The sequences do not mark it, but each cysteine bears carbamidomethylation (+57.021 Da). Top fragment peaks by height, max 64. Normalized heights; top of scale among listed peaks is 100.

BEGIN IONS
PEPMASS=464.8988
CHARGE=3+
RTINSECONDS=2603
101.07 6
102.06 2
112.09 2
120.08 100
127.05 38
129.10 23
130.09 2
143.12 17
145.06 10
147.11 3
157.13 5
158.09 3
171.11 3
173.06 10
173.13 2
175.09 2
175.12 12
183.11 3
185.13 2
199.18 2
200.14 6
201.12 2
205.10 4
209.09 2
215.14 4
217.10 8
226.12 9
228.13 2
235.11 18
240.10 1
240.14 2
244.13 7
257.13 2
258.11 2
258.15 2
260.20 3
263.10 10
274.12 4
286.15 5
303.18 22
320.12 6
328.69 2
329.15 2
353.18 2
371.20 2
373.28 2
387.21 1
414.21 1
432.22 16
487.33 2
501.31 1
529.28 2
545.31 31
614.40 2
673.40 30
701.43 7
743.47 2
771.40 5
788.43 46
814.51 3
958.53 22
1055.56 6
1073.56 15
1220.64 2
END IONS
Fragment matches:
175.12,y1 +R
303.18,y2 +Q
432.22,y3 +E
545.31,y4 +L
673.40,y5 +K
788.43,y6 +D
958.53,y8 +GI
1073.56,y9 +D
1220.64,y10 +F
173.06,b2 +GD
320.12,b3 +F
158.09,y1-NH3
286.15,y2-NH3
414.21,y3-H2O
328.69,y5-NH3^2
771.40,y6-NH3
1055.56,y9-H2O
145.06,a2
143.12,internal GI-CO
171.11,internal GI
235.11,internal DF-CO
240.10,internal EQ-H2O
244.13,internal DK
258.11,internal EQ
263.10,internal DF
353.18,internal LEQ-H2O
371.20,internal LEQ
101.07,immonium Q
102.06,immonium E
112.09,immonium R-NH3
120.08,immonium F
Peptide candidates:
#1 GDFDGIDKLEQR (secure)
Elemental formula: C59H93N17O22
Calculated mass: 1391.6681 Da
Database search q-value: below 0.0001
Protein: Knotted carbamoyltransferase YgeW (ygeW, A0A0B7GWW4)
Location: 287-298
Measured neutral mass: 1391.675 Da

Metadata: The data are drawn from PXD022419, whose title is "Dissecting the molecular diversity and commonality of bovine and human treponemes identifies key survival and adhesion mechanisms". Conditions of this sample: material: cell pellet. Protein digestion was performed with trypsin. For these measurements the instrument was Q Exactive.